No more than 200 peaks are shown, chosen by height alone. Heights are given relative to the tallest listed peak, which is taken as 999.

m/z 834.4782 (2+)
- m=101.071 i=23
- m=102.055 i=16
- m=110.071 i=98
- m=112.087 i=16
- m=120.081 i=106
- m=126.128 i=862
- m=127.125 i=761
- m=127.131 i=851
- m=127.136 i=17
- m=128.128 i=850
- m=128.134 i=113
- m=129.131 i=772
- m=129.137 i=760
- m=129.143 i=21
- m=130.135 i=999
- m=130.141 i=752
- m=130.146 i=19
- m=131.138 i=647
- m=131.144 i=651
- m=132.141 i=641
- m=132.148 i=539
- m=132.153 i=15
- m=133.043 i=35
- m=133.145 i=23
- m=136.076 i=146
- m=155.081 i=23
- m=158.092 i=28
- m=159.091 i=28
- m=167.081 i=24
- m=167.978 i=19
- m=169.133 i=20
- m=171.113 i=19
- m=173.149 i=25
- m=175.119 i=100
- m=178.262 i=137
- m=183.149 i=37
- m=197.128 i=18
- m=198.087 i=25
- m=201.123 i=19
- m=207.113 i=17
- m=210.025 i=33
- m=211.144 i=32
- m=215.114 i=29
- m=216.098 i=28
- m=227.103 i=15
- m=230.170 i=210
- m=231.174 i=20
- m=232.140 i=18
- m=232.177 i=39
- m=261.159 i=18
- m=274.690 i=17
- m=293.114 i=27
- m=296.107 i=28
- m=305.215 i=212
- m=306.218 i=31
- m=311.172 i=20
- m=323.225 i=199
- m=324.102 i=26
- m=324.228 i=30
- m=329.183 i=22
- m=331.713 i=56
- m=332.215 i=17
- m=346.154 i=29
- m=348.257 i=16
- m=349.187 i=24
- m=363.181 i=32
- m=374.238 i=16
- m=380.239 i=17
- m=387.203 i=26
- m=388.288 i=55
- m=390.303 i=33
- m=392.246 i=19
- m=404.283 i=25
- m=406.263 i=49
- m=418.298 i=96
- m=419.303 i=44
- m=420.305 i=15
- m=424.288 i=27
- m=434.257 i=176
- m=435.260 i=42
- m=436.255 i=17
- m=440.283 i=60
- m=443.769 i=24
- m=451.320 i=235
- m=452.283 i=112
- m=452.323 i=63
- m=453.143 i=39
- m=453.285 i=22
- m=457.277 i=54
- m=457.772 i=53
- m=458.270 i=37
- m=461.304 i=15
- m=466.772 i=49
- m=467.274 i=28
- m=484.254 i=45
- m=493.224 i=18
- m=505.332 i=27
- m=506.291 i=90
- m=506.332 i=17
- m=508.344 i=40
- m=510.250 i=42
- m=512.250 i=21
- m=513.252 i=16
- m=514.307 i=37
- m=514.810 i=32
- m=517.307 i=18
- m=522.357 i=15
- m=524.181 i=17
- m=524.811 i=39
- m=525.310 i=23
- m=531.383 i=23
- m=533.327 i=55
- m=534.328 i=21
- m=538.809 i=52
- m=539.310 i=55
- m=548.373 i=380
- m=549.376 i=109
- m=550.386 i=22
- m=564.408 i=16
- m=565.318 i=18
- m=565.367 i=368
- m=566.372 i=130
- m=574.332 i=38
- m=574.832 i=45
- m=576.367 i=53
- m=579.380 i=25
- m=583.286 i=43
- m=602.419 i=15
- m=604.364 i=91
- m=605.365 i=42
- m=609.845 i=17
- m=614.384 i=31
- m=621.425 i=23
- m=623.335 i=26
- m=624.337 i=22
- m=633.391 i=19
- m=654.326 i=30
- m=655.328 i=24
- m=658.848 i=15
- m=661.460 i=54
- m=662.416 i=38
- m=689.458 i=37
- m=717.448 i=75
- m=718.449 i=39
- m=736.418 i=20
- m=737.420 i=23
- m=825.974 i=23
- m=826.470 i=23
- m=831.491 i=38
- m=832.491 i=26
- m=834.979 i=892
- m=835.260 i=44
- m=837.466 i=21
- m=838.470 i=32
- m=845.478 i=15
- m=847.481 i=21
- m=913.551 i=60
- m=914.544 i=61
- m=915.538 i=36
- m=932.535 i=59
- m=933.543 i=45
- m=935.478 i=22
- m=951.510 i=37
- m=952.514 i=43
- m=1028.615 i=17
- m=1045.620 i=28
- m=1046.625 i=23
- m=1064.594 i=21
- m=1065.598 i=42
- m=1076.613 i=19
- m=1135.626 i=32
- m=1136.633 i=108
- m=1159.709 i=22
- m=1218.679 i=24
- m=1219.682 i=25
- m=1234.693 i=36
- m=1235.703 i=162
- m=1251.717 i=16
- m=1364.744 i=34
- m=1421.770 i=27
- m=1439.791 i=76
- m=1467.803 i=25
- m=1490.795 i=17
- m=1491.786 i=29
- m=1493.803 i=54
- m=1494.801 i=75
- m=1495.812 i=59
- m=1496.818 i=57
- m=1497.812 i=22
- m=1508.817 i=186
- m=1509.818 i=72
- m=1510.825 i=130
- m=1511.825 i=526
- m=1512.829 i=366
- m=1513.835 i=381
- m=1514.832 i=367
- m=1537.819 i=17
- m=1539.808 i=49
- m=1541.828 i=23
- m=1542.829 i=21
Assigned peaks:
  175.119 y(1) +R
  232.140 y(2) +G
  363.181 y(3) +M
  510.250 y(4) +F
  623.335 y(5) +I
  736.418 y(6) +I
  837.466 y(7) +T
  951.510 y(8) +N
  1064.594 y(9) +L
  1135.626 y(10) +A
  1234.693 y(11) +V
  434.257 b(1) +(+304.21)-E
  533.327 b(2) +V
  604.364 b(3) +A
  717.448 b(4) +L
  831.491 b(5) +N
  932.535 b(6) +T
  1045.620 b(7) +I
  158.092 y(1)-NH3
  215.114 y(2)-NH3
  346.154 y(3)-NH3
  493.224 y(4)-NH3
  406.263 a(1)
  505.332 a(2)
  576.367 a(3)
  689.458 a(4)
  102.055 Imm-E
  112.087 Imm-R-NH3
  120.081 Imm-F
  305.215 whole tag
  126.128 reporter
  127.125 reporter
  127.131 reporter
  127.136 reporter
  128.128 reporter
  128.134 reporter
  129.131 reporter
  129.137 reporter
  129.143 reporter
  130.135 reporter
  130.141 reporter
  130.146 reporter
  131.138 reporter
  131.144 reporter
  132.141 reporter
  132.148 reporter
  132.153 reporter
  133.145 reporter
  306.218 whole tag iso1
  435.260 b(1) iso1
  506.332 a(2) iso1
  534.328 b(2) iso1
  605.365 b(3) iso1
  718.449 b(4) iso1
  832.491 b(5) iso1
  933.543 b(6) iso1
  952.514 y(8) iso1
  1046.625 b(7) iso1
Peptide call: (+304.21)-EVALNTIIFMGR (0.99)
Modified residues: a TMTpro tag on the N-terminus; Cleavages seen: 11 of 11; Observed mass: 1666.942 Da; Residues the ladder does not order: none

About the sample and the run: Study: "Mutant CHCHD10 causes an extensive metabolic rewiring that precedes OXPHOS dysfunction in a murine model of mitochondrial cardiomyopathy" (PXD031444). The specimen is from Mus musculus. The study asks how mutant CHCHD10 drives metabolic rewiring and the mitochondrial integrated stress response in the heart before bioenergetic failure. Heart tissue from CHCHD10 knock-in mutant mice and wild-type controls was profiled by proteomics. Recorded for this sample: material: heart. Cleavage enzyme: trypsin. For these measurements the instrument was Orbitrap Fusion Lumos and fragmentation was done by HCD.